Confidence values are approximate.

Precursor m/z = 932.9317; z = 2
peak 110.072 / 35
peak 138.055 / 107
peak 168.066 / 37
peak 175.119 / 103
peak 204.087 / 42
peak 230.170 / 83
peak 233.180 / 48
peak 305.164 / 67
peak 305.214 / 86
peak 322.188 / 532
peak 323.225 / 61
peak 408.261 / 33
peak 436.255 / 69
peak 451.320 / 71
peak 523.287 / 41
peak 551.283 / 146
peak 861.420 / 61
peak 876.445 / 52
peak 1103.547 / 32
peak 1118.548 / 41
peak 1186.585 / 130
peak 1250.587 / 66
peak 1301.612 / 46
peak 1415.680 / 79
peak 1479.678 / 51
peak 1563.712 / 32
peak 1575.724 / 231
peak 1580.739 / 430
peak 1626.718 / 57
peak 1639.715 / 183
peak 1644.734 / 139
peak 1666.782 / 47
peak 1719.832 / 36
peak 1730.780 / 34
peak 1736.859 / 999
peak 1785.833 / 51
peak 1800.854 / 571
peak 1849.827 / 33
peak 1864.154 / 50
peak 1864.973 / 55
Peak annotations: 175.119 = y1 +R | 322.188 = y2 +F | 436.255 = b1 +(+304.21)-M | 551.283 = b2 +D | 305.164 = y2-NH3 | 861.420 = y7-CH4SO | 1103.547 = y9-CH4SO | 1250.587 = y10-CH4SO | 876.445 = b5-CH4SO | 1118.548 = b7-CH4SO | 1479.678 = b10-CH4SO | 408.261 = a1 | 523.287 = a2 | 305.214 = intact tag
Top hit: (+304.21)-MDM(+15.99)LENQVM(+15.99)DFR [0.90]
Calculated monoisotopic mass: 1863.8490 Da; Precursor error: -0.1 ppm; Protein: Glutathione S-transferase (LOC103068242, A0A9F2QBV2)

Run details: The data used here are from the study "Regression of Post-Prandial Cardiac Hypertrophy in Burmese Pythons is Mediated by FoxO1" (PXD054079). Derived from Python bivittatus. Experimental condition: material: heart ventricle tissue; mixed: pooled feeding timepoints (TMT multiplex). Digestion enzyme: trypsin. Instrument | Q Exactive HF-X. Note that fragments of known charge are reported as if singly charged.